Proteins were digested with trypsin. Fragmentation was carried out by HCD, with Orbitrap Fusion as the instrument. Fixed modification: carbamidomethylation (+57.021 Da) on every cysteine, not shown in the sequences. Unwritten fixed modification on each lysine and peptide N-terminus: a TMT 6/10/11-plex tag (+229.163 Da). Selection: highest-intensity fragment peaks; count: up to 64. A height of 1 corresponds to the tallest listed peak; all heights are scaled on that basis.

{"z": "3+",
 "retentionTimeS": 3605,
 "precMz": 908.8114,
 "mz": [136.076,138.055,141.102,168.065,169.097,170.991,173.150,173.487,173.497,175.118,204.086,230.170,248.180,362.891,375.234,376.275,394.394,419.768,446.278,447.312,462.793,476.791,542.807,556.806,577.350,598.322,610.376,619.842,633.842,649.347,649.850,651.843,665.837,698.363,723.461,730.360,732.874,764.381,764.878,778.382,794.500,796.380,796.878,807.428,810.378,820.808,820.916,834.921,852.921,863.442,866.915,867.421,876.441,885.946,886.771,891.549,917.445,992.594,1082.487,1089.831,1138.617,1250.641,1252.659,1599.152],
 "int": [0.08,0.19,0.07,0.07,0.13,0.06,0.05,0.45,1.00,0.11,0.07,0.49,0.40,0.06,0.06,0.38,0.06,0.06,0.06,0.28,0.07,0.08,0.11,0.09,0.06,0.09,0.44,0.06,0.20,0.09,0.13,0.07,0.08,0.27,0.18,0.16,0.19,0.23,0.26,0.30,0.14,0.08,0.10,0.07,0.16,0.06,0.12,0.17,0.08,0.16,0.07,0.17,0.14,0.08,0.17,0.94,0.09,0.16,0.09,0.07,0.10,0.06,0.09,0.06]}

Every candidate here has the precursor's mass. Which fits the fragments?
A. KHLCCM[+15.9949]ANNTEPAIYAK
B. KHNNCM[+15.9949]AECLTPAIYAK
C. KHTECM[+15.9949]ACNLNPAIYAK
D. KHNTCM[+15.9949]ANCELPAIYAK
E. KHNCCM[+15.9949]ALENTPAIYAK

Answer: B
Matched b and y ion counts: 9 for A, 16 for B, 9 for C, 10 for D and 11 for E.

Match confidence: near certain, 99%
Labelled peaks:
- 136.076: Y immonium
- 230.170: tag ion
- 376.275: y1
- 419.768: b3++
- 446.278: y6++
- 447.312: y2
- 476.791: b4++
- 556.806: b5++
- 610.376: y3
- 665.837: b7++
- 723.461: y4
- 730.360: b8++
- 794.500: y5
- 810.378: b9++
- 866.915: b10++
- 891.549: y6
- 917.445: b11++
- 992.594: y7